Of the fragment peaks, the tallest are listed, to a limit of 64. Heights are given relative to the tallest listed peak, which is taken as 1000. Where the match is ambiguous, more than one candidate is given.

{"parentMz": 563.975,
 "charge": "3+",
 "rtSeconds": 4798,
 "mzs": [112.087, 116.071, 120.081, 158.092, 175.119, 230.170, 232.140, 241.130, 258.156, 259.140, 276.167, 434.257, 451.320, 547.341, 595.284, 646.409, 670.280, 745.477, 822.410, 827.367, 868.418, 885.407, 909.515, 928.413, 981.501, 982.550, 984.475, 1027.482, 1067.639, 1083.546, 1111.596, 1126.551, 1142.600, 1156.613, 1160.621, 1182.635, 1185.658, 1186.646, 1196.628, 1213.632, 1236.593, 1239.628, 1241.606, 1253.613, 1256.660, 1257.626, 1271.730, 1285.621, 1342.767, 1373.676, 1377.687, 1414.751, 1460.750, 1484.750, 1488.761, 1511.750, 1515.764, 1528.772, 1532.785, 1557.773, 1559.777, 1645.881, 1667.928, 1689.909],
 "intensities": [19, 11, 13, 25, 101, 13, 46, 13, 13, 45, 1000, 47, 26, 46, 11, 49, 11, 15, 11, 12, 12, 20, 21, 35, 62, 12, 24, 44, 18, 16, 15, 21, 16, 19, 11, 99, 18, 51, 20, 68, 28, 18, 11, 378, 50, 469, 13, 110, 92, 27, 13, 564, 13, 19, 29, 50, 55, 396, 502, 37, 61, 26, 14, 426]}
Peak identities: no assignments
Top hit: unassigned
Measured neutral mass: 1688.903 Da

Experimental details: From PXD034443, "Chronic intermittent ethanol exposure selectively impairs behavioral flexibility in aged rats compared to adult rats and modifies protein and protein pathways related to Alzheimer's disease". This sample is of Rattus norvegicus origin. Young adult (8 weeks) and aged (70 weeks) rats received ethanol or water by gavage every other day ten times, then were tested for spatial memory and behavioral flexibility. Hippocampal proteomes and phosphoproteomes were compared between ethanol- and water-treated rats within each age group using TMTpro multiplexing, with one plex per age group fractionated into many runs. Experimental condition: material: hippocampus; time: aged (70 weeks old at start); tmt mix: ethanol gavage and water gavage rats; fraction: 4. The peptides come from proteins digested with trypsin. Acquisition was done on Q Exactive HF.